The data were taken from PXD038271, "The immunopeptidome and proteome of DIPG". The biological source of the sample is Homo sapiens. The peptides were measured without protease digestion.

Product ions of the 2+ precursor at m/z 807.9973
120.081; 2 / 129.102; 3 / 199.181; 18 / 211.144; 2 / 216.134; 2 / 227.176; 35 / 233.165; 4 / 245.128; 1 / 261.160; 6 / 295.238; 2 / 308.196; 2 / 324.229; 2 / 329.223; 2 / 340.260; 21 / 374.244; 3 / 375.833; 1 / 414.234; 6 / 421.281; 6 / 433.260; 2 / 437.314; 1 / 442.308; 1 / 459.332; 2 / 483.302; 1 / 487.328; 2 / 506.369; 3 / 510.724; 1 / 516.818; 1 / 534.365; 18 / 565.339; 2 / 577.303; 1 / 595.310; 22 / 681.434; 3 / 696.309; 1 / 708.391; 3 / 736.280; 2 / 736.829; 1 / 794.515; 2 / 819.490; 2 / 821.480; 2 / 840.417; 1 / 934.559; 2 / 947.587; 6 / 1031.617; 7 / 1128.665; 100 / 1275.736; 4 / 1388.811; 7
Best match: IILFPPLLIPTSKY
How sure: confident, 99%
Could also be: none close
Explained intensity: 90% | Source protein: ATP synthase F(0) complex subunit a (MT-ATP6, P00846) | Protein positions: 23-36 | Protein's organism: Homo sapiens | Precursor neutral mass: 1613.980 Da | Stretches of unproven order: P10-Y14
Annotated peaks:
595.310 y5
708.391 y6
821.480 y7
934.559 y8
1031.617 y9
1128.665 y10
1275.736 y11
1388.811 y12
227.176 b2
340.260 b3
487.328 b4
681.434 b6
794.515 b7
577.303 y5-H2O
199.181 a2
459.332 a4
211.144 int(PL)
216.134 int(SK)
233.165 int(LF-CO)
245.128 int(FP)
261.160 int(LF)
308.196 int(PPL)
324.229 int(PLL)
374.244 int(ILF)
414.234 int(PTSK)
421.281 int(PPLL)
437.314 int(PLLI)
534.365 int(PPLLI)
120.081 F immonium